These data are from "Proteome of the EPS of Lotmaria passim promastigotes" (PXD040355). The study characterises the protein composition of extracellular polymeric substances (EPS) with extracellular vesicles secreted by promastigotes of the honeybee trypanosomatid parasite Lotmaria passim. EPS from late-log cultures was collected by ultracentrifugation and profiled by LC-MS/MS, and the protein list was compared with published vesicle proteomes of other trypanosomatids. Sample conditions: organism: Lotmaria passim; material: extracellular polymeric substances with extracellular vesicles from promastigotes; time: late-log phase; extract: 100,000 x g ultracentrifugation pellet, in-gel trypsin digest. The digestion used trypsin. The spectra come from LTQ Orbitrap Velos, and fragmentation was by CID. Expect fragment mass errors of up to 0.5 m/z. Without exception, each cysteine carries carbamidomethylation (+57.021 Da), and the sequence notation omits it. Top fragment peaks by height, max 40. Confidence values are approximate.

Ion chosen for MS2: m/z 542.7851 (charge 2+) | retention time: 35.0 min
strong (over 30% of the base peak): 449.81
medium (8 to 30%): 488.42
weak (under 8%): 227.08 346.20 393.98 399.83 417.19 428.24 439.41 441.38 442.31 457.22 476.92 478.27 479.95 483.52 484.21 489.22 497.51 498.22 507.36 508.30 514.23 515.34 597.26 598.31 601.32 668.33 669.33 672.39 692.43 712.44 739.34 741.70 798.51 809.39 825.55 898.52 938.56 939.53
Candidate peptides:
* ADPEAIAAAQK: firm, 99%
Mods: none; Chemical formula: C46H77N13O17; Precursor mass error: -0.4 ppm; Bonds covered: 7 of 10; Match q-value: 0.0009
Identified fragments: 346.20: y3 | 417.19: y4 | 488.42: y5 | 601.32: y6 | 672.39: y7 | 898.52: y9 | 449.81: y9^2 | 507.36: y10^2 | 484.21: b5 | 597.26: b6 | 668.33: b7 | 739.34: b8 | 498.22: y10-H2O^2 | 598.31: b6 M+1 | 669.33: b7 M+1